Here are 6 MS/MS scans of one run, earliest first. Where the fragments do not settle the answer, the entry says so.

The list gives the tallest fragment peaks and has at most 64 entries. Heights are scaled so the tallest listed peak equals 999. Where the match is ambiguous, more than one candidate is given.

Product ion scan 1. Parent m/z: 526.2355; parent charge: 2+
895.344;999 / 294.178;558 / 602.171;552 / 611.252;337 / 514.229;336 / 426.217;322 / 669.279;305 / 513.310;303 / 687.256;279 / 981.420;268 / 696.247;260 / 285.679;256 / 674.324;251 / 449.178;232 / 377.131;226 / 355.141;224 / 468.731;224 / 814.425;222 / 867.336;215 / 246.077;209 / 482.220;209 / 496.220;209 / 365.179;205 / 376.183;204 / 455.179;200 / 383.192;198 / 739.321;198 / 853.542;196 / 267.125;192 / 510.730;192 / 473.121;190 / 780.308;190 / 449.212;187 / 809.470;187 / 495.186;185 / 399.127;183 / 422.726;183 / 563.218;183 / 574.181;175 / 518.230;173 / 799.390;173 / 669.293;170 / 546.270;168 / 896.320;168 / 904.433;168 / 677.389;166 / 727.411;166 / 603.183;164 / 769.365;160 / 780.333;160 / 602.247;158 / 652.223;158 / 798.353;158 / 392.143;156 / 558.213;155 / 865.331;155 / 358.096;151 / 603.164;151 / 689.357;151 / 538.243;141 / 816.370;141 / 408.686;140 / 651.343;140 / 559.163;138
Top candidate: ALSE(-18.01)MDEFK, medium; or ALS(-18.01)EMDEFK, very low
The doubt is over which residue is modified.
Peak annotations for the first candidate:
895.344;999 [none] / 294.178;558 [y2] / 602.171;552 [none] / 611.252;337 [b6-H2O] / 514.229;336 [b5] / 426.217;322 [none] / 669.279;305 [none] / 513.310;303 [none] / 687.256;279 [none] / 981.420;268 [none] / 696.247;260 [none] / 285.679;256 [none] / 674.324;251 [none] / 449.178;232 [none] / 377.131;226 [none] / 355.141;224 [none] / 468.731;224 [none] / 814.425;222 [none] / 867.336;215 [none] / 246.077;209 [none] / 482.220;209 [none] / 496.220;209 [b5-H2O] / 365.179;205 [b4-H2O] / 376.183;204 [none] / 455.179;200 [none] / 383.192;198 [b4] / 739.321;198 [none] / 853.542;196 [none] / 267.125;192 [none] / 510.730;192 [none] / 473.121;190 [none] / 780.308;190 [none] / 449.212;187 [none] / 809.470;187 [none] / 495.186;185 [none] / 399.127;183 [none] / 422.726;183 [none] / 563.218;183 [none] / 574.181;175 [none] / 518.230;173 [none] / 799.390;173 [none] / 669.293;170 [y5] / 546.270;168 [none] / 896.320;168 [none] / 904.433;168 [none] / 677.389;166 [none] / 727.411;166 [none] / 603.183;164 [none] / 769.365;160 [none] / 780.333;160 [y6] / 602.247;158 [none] / 652.223;158 [none] / 798.353;158 [none] / 392.143;156 [none] / 558.213;155 [none] / 865.331;155 [none] / 358.096;151 [none] / 603.164;151 [none] / 689.357;151 [none] / 538.243;141 [y4] / 816.370;141 [none] / 408.686;140 [none] / 651.343;140 [none] / 559.163;138 [none]

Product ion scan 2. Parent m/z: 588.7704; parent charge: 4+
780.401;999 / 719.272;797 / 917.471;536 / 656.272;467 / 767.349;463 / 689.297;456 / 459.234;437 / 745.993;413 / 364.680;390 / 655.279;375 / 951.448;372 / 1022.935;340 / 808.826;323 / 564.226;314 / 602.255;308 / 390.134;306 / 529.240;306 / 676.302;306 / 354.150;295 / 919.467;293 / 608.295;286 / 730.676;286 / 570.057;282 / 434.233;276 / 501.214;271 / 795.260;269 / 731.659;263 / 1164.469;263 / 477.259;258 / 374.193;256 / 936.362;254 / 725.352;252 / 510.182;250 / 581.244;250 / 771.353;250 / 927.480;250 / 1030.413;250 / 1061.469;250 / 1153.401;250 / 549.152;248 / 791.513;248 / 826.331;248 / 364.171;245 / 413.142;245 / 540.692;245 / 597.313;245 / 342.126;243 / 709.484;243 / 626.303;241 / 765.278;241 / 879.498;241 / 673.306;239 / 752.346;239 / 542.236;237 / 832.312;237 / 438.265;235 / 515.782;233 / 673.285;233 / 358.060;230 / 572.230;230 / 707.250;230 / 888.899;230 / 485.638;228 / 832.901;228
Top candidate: VAM(+15.99)SHFEPN(+0.98)EYIHYDLLEK, medium
Peak annotations:
780.401;999 [y6] / 719.272;797 [none] / 917.471;536 [y7] / 656.272;467 [none] / 767.349;463 [none] / 689.297;456 [b6] / 459.234;437 [y7^2+] / 745.993;413 [none] / 364.680;390 [none] / 655.279;375 [b16^3+] / 951.448;372 [none] / 1022.935;340 [none] / 808.826;323 [none] / 564.226;314 [none] / 602.255;308 [none] / 390.134;306 [none] / 529.240;306 [none] / 676.302;306 [none] / 354.150;295 [none] / 919.467;293 [none] / 608.295;286 [none] / 730.676;286 [none] / 570.057;282 [none] / 434.233;276 [none] / 501.214;271 [none] / 795.260;269 [none] / 731.659;263 [none] / 1164.469;263 [none] / 477.259;258 [none] / 374.193;256 [none] / 936.362;254 [none] / 725.352;252 [none] / 510.182;250 [none] / 581.244;250 [none] / 771.353;250 [none] / 927.480;250 [none] / 1030.413;250 [b9] / 1061.469;250 [none] / 1153.401;250 [none] / 549.152;248 [none] / 791.513;248 [none] / 826.331;248 [none] / 364.171;245 [none] / 413.142;245 [none] / 540.692;245 [none] / 597.313;245 [y9^2+] / 342.126;243 [none] / 709.484;243 [none] / 626.303;241 [none] / 765.278;241 [none] / 879.498;241 [none] / 673.306;239 [none] / 752.346;239 [none] / 542.236;237 [b5] / 832.312;237 [none] / 438.265;235 [none] / 515.782;233 [y8^2+] / 673.285;233 [none] / 358.060;230 [none] / 572.230;230 [none] / 707.250;230 [none] / 888.899;230 [none] / 485.638;228 [none] / 832.901;228 [none]

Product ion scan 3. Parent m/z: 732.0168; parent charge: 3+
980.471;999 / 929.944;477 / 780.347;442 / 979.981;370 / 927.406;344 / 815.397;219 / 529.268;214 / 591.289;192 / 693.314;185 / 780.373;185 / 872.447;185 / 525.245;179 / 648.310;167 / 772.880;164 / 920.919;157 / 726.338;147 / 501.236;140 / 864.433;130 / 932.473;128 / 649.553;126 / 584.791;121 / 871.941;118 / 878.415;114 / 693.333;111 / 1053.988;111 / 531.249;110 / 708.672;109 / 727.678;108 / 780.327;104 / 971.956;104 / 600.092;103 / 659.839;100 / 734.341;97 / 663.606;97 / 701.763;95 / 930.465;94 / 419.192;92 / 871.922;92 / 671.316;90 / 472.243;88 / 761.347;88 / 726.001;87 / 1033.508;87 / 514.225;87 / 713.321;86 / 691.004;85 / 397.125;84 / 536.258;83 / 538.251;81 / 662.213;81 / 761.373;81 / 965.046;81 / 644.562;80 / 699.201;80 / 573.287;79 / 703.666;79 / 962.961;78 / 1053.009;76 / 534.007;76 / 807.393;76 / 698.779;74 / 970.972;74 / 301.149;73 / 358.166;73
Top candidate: AYTDLSRPYSLFSYN(-17.03)TQGK, very low; or AYTDLSRPYSLFSYNTQ(-17.03)GK, very low
The doubt is over which residue is modified.
Peak annotations for the first candidate:
980.471;999 [y17^2+] / 929.944;477 [y16^2+] / 780.347;442 [y7] / 979.981;370 [none] / 927.406;344 [y8] / 815.397;219 [none] / 529.268;214 [none] / 591.289;192 [none] / 693.314;185 [y6] / 780.373;185 [none] / 872.447;185 [none] / 525.245;179 [none] / 648.310;167 [none] / 772.880;164 [none] / 920.919;157 [none] / 726.338;147 [p-NH3^3+] / 501.236;140 [none] / 864.433;130 [none] / 932.473;128 [none] / 649.553;126 [none] / 584.791;121 [none] / 871.941;118 [none] / 878.415;114 [none] / 693.333;111 [none] / 1053.988;111 [none] / 531.249;110 [none] / 708.672;109 [none] / 727.678;108 [none] / 780.327;104 [none] / 971.956;104 [y17-NH3^2+] / 600.092;103 [none] / 659.839;100 [none] / 734.341;97 [none] / 663.606;97 [none] / 701.763;95 [none] / 930.465;94 [none] / 419.192;92 [none] / 871.922;92 [none] / 671.316;90 [none] / 472.243;88 [none] / 761.347;88 [none] / 726.001;87 [none] / 1033.508;87 [none] / 514.225;87 [none] / 713.321;86 [none] / 691.004;85 [none] / 397.125;84 [none] / 536.258;83 [none] / 538.251;81 [none] / 662.213;81 [none] / 761.373;81 [none] / 965.046;81 [none] / 644.562;80 [none] / 699.201;80 [none] / 573.287;79 [none] / 703.666;79 [none] / 962.961;78 [none] / 1053.009;76 [none] / 534.007;76 [none] / 807.393;76 [b7] / 698.779;74 [none] / 970.972;74 [none] / 301.149;73 [none] / 358.166;73 [none]

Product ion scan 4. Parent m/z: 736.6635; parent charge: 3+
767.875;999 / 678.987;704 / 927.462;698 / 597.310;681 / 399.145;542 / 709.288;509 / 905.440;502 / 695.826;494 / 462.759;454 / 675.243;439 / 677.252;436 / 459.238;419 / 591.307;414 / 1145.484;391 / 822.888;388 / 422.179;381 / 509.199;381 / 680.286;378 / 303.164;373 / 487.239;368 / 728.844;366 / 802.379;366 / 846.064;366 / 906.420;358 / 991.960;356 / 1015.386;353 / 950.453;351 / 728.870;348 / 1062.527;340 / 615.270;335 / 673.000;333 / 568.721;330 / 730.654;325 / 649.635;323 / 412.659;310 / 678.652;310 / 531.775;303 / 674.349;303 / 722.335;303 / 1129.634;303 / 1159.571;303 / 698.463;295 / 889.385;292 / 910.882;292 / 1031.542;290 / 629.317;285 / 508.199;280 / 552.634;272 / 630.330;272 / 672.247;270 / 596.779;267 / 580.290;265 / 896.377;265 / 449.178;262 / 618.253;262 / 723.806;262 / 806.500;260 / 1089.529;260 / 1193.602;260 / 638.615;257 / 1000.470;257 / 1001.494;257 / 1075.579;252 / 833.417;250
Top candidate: no confident match

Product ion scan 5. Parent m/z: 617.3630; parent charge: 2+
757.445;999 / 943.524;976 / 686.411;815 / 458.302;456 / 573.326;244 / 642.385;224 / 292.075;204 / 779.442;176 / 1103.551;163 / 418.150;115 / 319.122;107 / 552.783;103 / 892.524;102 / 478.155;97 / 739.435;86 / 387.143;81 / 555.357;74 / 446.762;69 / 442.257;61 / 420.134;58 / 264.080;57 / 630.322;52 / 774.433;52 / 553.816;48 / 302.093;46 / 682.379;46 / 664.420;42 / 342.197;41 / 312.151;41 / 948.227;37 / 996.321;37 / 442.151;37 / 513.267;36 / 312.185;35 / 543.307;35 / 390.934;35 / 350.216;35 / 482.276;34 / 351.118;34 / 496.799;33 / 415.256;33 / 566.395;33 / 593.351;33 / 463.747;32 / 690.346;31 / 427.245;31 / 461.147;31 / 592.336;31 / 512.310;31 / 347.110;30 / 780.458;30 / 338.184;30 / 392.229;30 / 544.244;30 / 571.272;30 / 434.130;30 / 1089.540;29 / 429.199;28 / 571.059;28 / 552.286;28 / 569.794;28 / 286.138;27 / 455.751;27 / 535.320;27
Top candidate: LEVLHSLPAVR, low
Peak annotations:
757.445;999 [none] / 943.524;976 [none] / 686.411;815 [none] / 458.302;456 [none] / 573.326;244 [none] / 642.385;224 [y6] / 292.075;204 [none] / 779.442;176 [y7] / 1103.551;163 [none] / 418.150;115 [none] / 319.122;107 [none] / 552.783;103 [none] / 892.524;102 [y8] / 478.155;97 [none] / 739.435;86 [none] / 387.143;81 [none] / 555.357;74 [y5] / 446.762;69 [y8^2+] / 442.257;61 [none] / 420.134;58 [none] / 264.080;57 [none] / 630.322;52 [none] / 774.433;52 [b7-H2O] / 553.816;48 [none] / 302.093;46 [none] / 682.379;46 [none] / 664.420;42 [none] / 342.197;41 [b3] / 312.151;41 [none] / 948.227;37 [none] / 996.321;37 [none] / 442.151;37 [none] / 513.267;36 [none] / 312.185;35 [none] / 543.307;35 [none] / 390.934;35 [none] / 350.216;35 [none] / 482.276;34 [none] / 351.118;34 [none] / 496.799;33 [none] / 415.256;33 [none] / 566.395;33 [none] / 593.351;33 [none] / 463.747;32 [none] / 690.346;31 [none] / 427.245;31 [none] / 461.147;31 [none] / 592.336;31 [b5] / 512.310;31 [none] / 347.110;30 [none] / 780.458;30 [none] / 338.184;30 [none] / 392.229;30 [none] / 544.244;30 [none] / 571.272;30 [none] / 434.130;30 [none] / 1089.540;29 [none] / 429.199;28 [none] / 571.059;28 [none] / 552.286;28 [none] / 569.794;28 [none] / 286.138;27 [none] / 455.751;27 [none] / 535.320;27 [none]

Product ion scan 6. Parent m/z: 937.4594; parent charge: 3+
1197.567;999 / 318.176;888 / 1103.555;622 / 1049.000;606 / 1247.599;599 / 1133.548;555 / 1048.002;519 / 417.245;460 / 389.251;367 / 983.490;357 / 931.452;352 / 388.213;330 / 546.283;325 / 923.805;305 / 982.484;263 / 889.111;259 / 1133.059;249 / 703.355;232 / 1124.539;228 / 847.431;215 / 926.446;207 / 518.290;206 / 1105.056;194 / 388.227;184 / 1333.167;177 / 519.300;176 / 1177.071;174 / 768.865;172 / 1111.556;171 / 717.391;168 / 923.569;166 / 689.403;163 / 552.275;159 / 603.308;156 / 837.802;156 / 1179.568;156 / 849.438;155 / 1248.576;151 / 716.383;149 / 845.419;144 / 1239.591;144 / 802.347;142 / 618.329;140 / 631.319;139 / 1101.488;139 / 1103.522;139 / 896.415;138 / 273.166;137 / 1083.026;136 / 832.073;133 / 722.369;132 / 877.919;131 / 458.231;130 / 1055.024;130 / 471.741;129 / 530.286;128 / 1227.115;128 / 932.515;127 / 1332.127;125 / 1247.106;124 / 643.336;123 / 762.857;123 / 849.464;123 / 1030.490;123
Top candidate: unidentified

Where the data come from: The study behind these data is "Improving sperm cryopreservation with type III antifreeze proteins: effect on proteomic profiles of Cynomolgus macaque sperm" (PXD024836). Sample conditions: organism: Macaca fascicularis; material: sperm. Proteolytic enzyme: trypsin. Analysis was carried out on timsTOF Pro.